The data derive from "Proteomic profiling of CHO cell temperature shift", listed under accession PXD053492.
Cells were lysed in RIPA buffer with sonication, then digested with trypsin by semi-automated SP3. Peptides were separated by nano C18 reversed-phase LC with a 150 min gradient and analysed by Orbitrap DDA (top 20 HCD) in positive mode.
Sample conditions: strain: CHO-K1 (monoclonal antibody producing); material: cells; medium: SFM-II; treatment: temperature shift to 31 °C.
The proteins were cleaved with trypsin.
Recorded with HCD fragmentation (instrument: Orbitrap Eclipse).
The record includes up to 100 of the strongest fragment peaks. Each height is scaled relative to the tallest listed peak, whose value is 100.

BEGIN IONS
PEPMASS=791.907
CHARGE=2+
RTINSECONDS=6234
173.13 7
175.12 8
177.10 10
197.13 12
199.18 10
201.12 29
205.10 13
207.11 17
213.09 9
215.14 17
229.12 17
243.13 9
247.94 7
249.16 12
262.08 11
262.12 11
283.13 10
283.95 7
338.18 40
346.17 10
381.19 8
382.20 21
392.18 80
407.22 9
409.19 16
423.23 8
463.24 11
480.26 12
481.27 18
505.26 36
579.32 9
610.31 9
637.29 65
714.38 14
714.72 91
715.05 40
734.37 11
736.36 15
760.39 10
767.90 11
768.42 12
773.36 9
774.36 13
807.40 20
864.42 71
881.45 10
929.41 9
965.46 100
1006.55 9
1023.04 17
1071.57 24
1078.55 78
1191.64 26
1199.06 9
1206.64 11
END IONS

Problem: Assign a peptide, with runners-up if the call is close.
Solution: DLYIITGAVPSDYR
Est. probability: 0.99

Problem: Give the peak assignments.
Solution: y1 175.12, int VP 197.13, a2 201.12, int IT 215.14, b2 229.12, y2 338.18, b3 392.18, b4 505.26, y5 637.29, y6 736.36, y7 807.40, y8 864.42, y9 965.46, y10 1078.55, y11 1191.64

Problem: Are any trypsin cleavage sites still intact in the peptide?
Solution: Zero.

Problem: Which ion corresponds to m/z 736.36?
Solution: At m/z 736.36 the ion is y6, which denotes the last 6 residues (VPSDYR), charge 1+.